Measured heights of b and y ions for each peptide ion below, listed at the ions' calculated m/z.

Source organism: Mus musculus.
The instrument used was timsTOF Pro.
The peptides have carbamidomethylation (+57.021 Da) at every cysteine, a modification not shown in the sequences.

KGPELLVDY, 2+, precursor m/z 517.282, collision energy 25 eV
297.11	53	y_2
396.18	15	y_3
412.22	19	b_4
509.26	22	y_4
525.30	24	b_5
622.34	12	y_5
638.39	91	b_6
737.46	100	b_7
848.44	10	y_7
852.48	41	b_8

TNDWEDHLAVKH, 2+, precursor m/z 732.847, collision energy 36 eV
331.12	40	b_3
383.24	50	y_3
454.28	23	y_4
517.20	63	b_4
567.36	28	y_5
646.25	89	b_5
704.42	37	y_6
761.27	70	b_6
898.33	38	b_7
948.49	100	y_8
1011.42	39	b_8

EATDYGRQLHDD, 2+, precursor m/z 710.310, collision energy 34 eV
386.13	100	y_3
417.16	19	b_4
499.21	33	y_4
580.22	20	b_5
627.27	21	y_5
637.25	12	b_6
783.37	40	y_6
793.35	28	b_7
840.40	44	y_7
921.41	17	b_8
1003.46	37	y_8
1034.49	28	b_9

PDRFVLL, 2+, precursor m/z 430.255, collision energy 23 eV
344.25	30	y_3
369.19	23	b_3
516.26	35	b_4
615.32	100	b_5
647.42	27	y_5
728.41	42	b_6
762.45	23	y_6

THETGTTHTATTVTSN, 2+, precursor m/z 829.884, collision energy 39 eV
321.14	76	y_3
368.16	83	b_3
420.21	99	y_4
469.20	71	b_4
521.26	89	y_5
693.34	100	y_7
728.32	64	b_7
865.38	64	b_8
966.43	59	b_9
1037.46	56	b_10